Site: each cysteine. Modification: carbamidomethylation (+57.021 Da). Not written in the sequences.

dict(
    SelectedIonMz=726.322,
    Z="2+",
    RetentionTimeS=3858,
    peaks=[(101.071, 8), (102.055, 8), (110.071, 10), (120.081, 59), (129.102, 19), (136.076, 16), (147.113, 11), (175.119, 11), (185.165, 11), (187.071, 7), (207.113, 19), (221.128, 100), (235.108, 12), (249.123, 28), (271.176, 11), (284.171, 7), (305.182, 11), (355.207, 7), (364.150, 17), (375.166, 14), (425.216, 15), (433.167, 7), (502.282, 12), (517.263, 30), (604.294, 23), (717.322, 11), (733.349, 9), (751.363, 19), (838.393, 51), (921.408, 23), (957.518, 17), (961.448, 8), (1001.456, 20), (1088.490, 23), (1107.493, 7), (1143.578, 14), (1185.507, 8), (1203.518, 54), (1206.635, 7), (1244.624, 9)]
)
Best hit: TFDSYSFSPDGTK
Probability: 99%
Modified residues: none | Molecular formula: C65H90N14O24 | Cleavages seen: 9 of 12 | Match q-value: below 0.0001 | Observed mass: 1450.629 Da | Residues the ladder does not order: T1-F2, P9-D10, G11-T12
What each peak is: imm(F) at 120.08; y1-H2O at 129.10; imm(Y) at 136.08; y1 at 147.11; int SF-CO at 207.11; a2 at 221.13; int SF at 235.11; b2 at 249.12; y3 at 305.18; b3 at 364.15; b4-H2O at 433.17; y5 at 517.26; y6 at 604.29; y7-H2O at 733.35; y7 at 751.36; y8 at 838.39; y9 at 1001.46; y10 at 1088.49; y11-H2O at 1185.51; y11 at 1203.52

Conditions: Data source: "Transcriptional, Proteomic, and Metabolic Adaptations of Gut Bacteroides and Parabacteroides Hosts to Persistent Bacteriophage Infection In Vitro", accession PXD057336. enzyme=trypsin. Instrument used: Orbitrap Exploris 480. Fragmentation used: HCD.